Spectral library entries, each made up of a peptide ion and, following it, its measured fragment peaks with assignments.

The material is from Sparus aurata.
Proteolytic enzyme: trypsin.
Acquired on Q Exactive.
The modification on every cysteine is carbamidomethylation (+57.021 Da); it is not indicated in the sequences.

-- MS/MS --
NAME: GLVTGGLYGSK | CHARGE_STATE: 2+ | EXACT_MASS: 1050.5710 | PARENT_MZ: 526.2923
# peak_mz | Intensity | annotation
881.468 | 7 | y9
782.399 | 31 | y8
774.429 | 20 | 
681.352 | 19 | y7
604.325 | 10 | 
491.242 | 10 | 
454.227 | 10 | y4
335.132 | 7 | 
306.157 | 7 | 
305.180 | 9 | 
291.164 | 12 | y3
278.111 | 12 | 
270.179 | 6 | b3
250.117 | 43 | 
234.143 | 9 | y2
233.090 | 10 | 
221.127 | 10 | 
215.138 | 11 | 
201.122 | 14 | int(VT)
197.127 | 9 | 
175.118 | 17 | 
173.127 | 12 | int(VT-CO)
171.112 | 32 | b2
147.112 | 18 | y1
146.059 | 6 | 
143.117 | 46 | a2
136.075 | 46 | Imm-Y
130.086 | 10 | y1-NH3
129.102 | 25 | y1-H2O
120.080 | 14 | 
110.071 | 17 | 
104.053 | 7 | 
102.055 | 12 | 
101.071 | 9 | 
88.039 | 19 | 
87.055 | 10 | 
86.096 | 100 | Imm-L/I
84.081 | 24 | Imm-K-NH3
84.044 | 12 | 
74.060 | 12 | Imm-T
ID confidence: 99%

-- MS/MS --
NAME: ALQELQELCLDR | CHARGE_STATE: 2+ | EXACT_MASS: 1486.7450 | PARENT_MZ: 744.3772
# peak_mz | Intensity | annotation
1175.568 | 43 | y9
1046.525 | 39 | y8
943.488 | 15 | 
933.440 | 62 | y7
916.416 | 12 | y7-NH3
805.382 | 35 | y6
676.340 | 28 | y5
643.310 | 21 | y10-H2O(2+)
629.339 | 18 | 
580.815 | 17 | 
563.258 | 22 | y4
472.275 | 37 | 
442.227 | 12 | b4
371.190 | 15 | int(LQE)
326.169 | 12 | 
313.185 | 17 | b3
288.117 | 16 | 
270.107 | 16 | 
260.195 | 13 | 
258.107 | 34 | 
242.149 | 15 | 
240.097 | 13 | 
213.086 | 13 | 
201.122 | 23 | 
201.086 | 21 | 
185.127 | 19 | b2
185.091 | 23 | 
183.148 | 20 | 
175.118 | 37 | y1
173.128 | 15 | 
173.091 | 18 | 
159.091 | 14 | 
157.133 | 41 | a2
155.081 | 13 | 
147.112 | 29 | 
136.075 | 100 | 
130.086 | 23 | 
129.102 | 41 | 
120.080 | 25 | 
110.071 | 20 | 
ID confidence: 99%

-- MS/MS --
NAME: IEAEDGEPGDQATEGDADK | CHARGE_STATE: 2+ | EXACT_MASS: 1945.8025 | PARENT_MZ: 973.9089
# peak_mz | Intensity | annotation
1768.076 | 11 | 
1504.596 | 8 | y15
1389.570 | 12 | y14
1203.504 | 100 | y12
1186.489 | 7 | y12-NH3
1057.401 | 7 | 
956.467 | 87 | 
955.481 | 32 | 
934.405 | 11 | y9
930.497 | 13 | 
831.415 | 9 | 
785.781 | 7 | 
735.309 | 7 | y7
732.347 | 9 | 
723.289 | 11 | 
659.368 | 88 | 
628.217 | 18 | 
617.321 | 24 | 
610.205 | 20 | 
602.256 | 14 | y12(2+)
505.222 | 12 | y5
502.175 | 7 | 
484.166 | 6 | 
448.274 | 9 | 
447.217 | 16 | 
442.015 | 12 | 
397.169 | 7 | 
347.227 | 13 | 
333.175 | 8 | y3
314.169 | 8 | b3
313.149 | 11 | 
302.097 | 9 | int(EDG)
295.138 | 8 | 
243.133 | 28 | b2
215.138 | 14 | a2
212.101 | 9 | 
201.085 | 7 | 
196.449 | 7 | 
147.112 | 9 | y1
144.331 | 8 | 
ID confidence: 99%